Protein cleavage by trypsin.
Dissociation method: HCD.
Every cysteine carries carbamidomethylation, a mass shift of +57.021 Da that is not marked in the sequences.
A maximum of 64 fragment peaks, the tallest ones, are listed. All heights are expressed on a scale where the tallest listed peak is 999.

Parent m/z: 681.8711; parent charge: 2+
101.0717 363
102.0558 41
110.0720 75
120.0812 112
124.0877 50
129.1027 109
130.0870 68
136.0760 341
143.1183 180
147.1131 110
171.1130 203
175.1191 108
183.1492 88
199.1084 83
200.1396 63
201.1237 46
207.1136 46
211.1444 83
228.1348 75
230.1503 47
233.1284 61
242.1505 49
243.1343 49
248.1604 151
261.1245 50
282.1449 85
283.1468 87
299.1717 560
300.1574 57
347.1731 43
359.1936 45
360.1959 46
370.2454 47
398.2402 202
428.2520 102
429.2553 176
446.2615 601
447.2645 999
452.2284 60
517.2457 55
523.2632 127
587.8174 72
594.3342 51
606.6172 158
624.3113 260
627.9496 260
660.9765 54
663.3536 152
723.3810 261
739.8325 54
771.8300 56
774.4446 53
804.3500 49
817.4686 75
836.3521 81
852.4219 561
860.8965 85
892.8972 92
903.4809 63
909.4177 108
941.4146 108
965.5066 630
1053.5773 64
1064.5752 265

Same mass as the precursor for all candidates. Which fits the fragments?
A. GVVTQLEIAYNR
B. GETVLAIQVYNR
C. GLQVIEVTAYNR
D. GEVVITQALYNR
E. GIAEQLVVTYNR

Candidate C: GLQVIEVTAYNR. Counting the matched b and y ions gives 3 for A, 2 for B, 11 for C, 2 for D and 4 for E.

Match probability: 99%
Interpreted peaks:
* 101.07 = Imm-Q
* 102.06 = Imm-E
* 136.08 = Imm-Y
* 143.12 = a2
* 171.11 = b2
* 175.12 = y1
* 200.14 = internal-QV-CO
* 201.12 = internal-VT
* 228.13 = internal-QV
* 242.15 = internal-LQ
* 243.13 = internal-IE
* 282.14 = b3-NH3
* 299.17 = b3
* 370.25 = a4
* 398.24 = b4
* 452.23 = y3
* 523.26 = y4
* 587.82 = y10-H2O(2+)
* 624.31 = y5
* 723.38 = y6
* 852.42 = y7
* 965.51 = y8
* 1064.58 = y9